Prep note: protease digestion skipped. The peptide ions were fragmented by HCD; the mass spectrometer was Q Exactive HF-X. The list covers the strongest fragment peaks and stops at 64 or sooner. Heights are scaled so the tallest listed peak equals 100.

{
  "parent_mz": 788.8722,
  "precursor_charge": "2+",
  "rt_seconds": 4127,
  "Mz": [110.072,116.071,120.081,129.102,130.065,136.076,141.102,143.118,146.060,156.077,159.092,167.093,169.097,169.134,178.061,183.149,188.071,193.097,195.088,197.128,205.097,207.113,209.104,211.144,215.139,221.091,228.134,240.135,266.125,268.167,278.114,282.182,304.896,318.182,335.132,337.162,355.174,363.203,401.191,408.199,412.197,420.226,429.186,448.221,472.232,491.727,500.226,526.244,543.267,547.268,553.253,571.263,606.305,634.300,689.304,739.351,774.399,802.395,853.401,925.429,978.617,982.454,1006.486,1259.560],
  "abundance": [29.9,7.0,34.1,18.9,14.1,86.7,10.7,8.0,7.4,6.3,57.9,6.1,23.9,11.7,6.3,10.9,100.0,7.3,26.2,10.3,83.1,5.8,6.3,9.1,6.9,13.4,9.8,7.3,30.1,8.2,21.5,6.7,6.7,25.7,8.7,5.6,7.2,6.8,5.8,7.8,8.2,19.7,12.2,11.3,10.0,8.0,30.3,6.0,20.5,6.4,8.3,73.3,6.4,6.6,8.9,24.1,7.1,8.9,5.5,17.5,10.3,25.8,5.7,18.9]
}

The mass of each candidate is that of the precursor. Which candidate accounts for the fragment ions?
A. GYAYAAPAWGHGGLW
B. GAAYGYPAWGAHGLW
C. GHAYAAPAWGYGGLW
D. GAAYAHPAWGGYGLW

Answer: C

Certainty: secure
Ion assignments: 110.072 is immonium H, 136.076 is immonium Y, 141.102 is int(AP-CO), 159.092 is immonium W, 167.093 is a_2, 169.097 is int(AP), 193.097 is int(GY-CO), 195.088 is b_2, 205.097 is y_1, 209.104 is int(HA), 221.091 is int(GY), 228.134 is int(GGL), 240.135 is int(AAP), 266.125 is b_3, 278.114 is int(GYG), 318.182 is y_2, 355.174 is int(PAW), 401.191 is a_4, 412.197 is int(PAWG), 429.186 is b_4, 472.232 is a_5, 491.727 is b_10++, 500.226 is b_5, 543.267 is a_6, 553.253 is b_6-H2O, 571.263 is b_6, 739.351 is b_8, 925.429 is b_9, 982.454 is b_10, 1006.486 is y_9, 1259.560 is b_13